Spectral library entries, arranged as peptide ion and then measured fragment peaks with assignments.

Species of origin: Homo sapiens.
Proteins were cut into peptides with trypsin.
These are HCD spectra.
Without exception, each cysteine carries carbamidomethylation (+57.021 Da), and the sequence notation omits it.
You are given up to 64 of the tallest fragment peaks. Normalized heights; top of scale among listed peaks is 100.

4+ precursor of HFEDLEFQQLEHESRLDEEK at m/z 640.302
Mz:101.071, height:18, annotation:immonium Q
Mz:102.055, height:30, annotation:immonium E
Mz:110.072, height:36, annotation:immonium H
Mz:120.081, height:100, annotation:immonium F
Mz:127.087, height:9
Mz:129.103, height:26, annotation:y1-18
Mz:130.086, height:19, annotation:y1-17
Mz:136.076, height:21
Mz:147.113, height:30, annotation:y1
Mz:159.092, height:9
Mz:165.103, height:7
Mz:185.166, height:8
Mz:200.140, height:9
Mz:201.124, height:7
Mz:215.139, height:6
Mz:240.171, height:6
Mz:257.142, height:9, annotation:a2
Mz:258.145, height:13, annotation:y2-18
Mz:268.166, height:6
Mz:276.134, height:9, annotation:internal-FQ
Mz:276.161, height:10
Mz:285.135, height:15, annotation:b2
Mz:512.776, height:12
Mz:529.205, height:22, annotation:b4
Mz:541.929, height:9
Mz:566.283, height:7
Mz:571.777, height:12, annotation:y9^2
Mz:585.279, height:7
Mz:596.622, height:6, annotation:y14^3
Mz:605.023, height:19
Mz:607.634, height:12
Mz:614.296, height:8, annotation:a5
Mz:627.290, height:7, annotation:y10-18^2
Mz:636.054, height:6
Mz:636.296, height:22, annotation:y10^2
Mz:642.289, height:29, annotation:b5
Mz:692.840, height:28, annotation:y11^2
Mz:743.334, height:6, annotation:a6
Mz:747.863, height:11, annotation:y12-18^2
Mz:748.357, height:29, annotation:y12-17^2
Mz:753.359, height:7
Mz:756.867, height:25, annotation:y12^2
Mz:762.024, height:8
Mz:771.331, height:57, annotation:b6
Mz:789.067, height:17
Mz:803.383, height:9
Mz:803.875, height:8
Mz:812.067, height:12
Mz:812.391, height:32, annotation:y13-17^2
Mz:818.084, height:7
Mz:820.896, height:11, annotation:y13^2
Mz:821.393, height:12, annotation:y13^2 M+1
Mz:826.908, height:9
Mz:862.418, height:10
Mz:871.390, height:6
Mz:876.441, height:6, annotation:y7
Mz:876.913, height:6
Mz:877.415, height:9
Mz:894.435, height:16, annotation:y14^2
Mz:895.424, height:6
Mz:918.396, height:12, annotation:b7
Mz:959.462, height:6
Mz:1005.481, height:6, annotation:y8
Mz:1013.558, height:9
Assignment confidence: high, 99%